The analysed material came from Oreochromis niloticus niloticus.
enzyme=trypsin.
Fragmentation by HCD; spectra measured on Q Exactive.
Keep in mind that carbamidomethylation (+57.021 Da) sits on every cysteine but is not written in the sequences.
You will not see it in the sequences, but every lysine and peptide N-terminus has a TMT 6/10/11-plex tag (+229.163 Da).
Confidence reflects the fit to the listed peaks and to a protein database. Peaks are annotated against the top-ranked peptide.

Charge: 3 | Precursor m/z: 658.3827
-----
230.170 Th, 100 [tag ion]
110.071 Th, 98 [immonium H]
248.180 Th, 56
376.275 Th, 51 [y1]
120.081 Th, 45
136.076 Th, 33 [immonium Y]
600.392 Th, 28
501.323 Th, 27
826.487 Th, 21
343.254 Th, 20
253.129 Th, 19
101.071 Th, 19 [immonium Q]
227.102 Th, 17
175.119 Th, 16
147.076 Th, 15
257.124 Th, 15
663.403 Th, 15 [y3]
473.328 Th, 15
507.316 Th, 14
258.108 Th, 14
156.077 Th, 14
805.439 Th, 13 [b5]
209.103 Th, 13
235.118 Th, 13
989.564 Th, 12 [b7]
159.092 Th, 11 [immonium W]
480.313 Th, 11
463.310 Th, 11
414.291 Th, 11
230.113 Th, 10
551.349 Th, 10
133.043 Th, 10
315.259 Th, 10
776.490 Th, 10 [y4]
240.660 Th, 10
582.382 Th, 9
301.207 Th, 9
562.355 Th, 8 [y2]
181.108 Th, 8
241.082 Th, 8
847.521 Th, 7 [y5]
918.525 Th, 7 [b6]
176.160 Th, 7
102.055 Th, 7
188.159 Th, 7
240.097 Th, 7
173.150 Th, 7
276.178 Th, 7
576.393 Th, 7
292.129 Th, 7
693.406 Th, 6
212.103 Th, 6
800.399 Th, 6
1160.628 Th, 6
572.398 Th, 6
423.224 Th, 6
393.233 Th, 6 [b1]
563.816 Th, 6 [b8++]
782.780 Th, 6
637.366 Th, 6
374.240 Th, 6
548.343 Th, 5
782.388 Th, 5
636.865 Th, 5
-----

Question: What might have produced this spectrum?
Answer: YINQGIAHALTWK 99%

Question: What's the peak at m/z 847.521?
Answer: The peak at m/z 847.521 is y5: the last 5 residues (ALTWK), charge 1+.

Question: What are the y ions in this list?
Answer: y1, y2, y3, y4 and y5.

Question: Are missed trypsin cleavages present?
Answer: There are none.